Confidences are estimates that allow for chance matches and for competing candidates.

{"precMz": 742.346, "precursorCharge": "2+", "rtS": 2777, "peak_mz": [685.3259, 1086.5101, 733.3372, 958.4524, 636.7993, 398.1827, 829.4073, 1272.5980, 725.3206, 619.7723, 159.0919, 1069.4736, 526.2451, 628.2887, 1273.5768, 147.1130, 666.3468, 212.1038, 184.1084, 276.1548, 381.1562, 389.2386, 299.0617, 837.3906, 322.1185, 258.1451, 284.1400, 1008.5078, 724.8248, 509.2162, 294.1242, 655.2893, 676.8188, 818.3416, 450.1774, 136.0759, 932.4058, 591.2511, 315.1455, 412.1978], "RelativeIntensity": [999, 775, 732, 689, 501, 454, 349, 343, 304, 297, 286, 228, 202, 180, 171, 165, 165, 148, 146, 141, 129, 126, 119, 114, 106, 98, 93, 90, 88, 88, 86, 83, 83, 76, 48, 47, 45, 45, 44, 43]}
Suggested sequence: NPWQEYNYLQ(deam)K - very high, 99%
Monoisotopic mass: 1482.6779 Da
Share of listed intensity explained: 84%
Backbone bonds with an ion: 10 of 10
Neutral mass: 1482.677 Da
Order not fixed by the main ion series: none
Labelled peaks:
136.0759 imm Y
147.1130 y1
159.0919 imm W
184.1084 a2
212.1038 b2
258.1451 y2-H2O
276.1548 y2
284.1400 PW internal
315.1455 WQ internal
381.1562 b3-NH3
389.2386 y3
398.1827 b3
412.1978 PWQ internal
509.2162 b4-NH3
526.2451 b4
628.2887 y9-NH3 2+
636.7993 y9 2+
655.2893 b5
666.3468 y5
676.8188 y10-NH3 2+
685.3259 y10 2+
733.3372 prec-H2O 2+
818.3416 b6
829.4073 y6
932.4058 b7
958.4524 y7
1069.4736 y8-NH3
1086.5101 y8
1272.5980 y9

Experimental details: The biological source of the sample is Homo sapiens. Proteins were subjected to digestion with trypsin. Fragmentation: HCD.